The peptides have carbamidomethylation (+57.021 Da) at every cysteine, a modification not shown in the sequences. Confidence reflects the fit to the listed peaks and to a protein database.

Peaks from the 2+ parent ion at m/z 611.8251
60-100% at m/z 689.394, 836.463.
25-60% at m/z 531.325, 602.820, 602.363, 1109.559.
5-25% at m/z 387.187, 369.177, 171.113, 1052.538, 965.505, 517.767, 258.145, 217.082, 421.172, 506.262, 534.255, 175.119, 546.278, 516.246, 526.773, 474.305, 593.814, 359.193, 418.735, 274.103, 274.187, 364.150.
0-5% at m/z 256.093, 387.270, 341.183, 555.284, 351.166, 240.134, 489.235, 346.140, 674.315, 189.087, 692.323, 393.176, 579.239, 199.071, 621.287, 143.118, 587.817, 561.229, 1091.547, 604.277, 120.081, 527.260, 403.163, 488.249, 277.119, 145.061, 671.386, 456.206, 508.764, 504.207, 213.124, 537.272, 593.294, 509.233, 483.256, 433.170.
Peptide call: IGSEFSAGSIVR [99%]
Modifications: none
Chemical formula: C53H87N15O18
Theoretical neutral mass: 1221.6354 Da
Share of listed intensity explained: 92%
Backbone bonds with an ion: 11 of 11
Fragment ions: 689.394 -> y7, 836.463 -> y8, 531.325 -> y5, 602.820 -> precursor-18^2, 602.363 -> y6, 1109.559 -> y11, 387.187 -> b4, 369.177 -> b4-18, 171.113 -> b2, 1052.538 -> y10, 965.505 -> y9, 517.767 -> y10-18^2, 258.145 -> b3, 217.082 -> int(SE), 421.172 -> int(GSEF), 506.262 -> a5, 534.255 -> b5, 175.119 -> y1, 546.278 -> y11-18^2, 516.246 -> b5-18, 526.773 -> y10^2, 474.305 -> y4, 359.193 -> a4, 418.735 -> y8^2, 274.103 -> int(GSE), 274.187 -> y2, 364.150 -> int(SEF), 256.093 -> int(GSE-18), 387.270 -> y3, 555.284 -> y11^2, 240.134 -> b3-18, 346.140 -> int(SEF-18), 674.315 -> b7-18, 189.087 -> int(SE-28), 692.323 -> b7, 199.071 -> int(SE-18), 621.287 -> b6, 143.118 -> a2, 1091.547 -> y11-18, 120.081 -> imm. F, 277.119 -> int(EF), 145.061 -> int(GS), 671.386 -> y7-18, 593.294 -> a6, 483.256 -> y9^2

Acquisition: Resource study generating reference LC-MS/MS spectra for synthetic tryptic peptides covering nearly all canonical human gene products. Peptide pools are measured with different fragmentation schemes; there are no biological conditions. Recorded for this sample: run type: standard. Ion dissociation was performed by HCD. Origin: chemical peptide synthesis.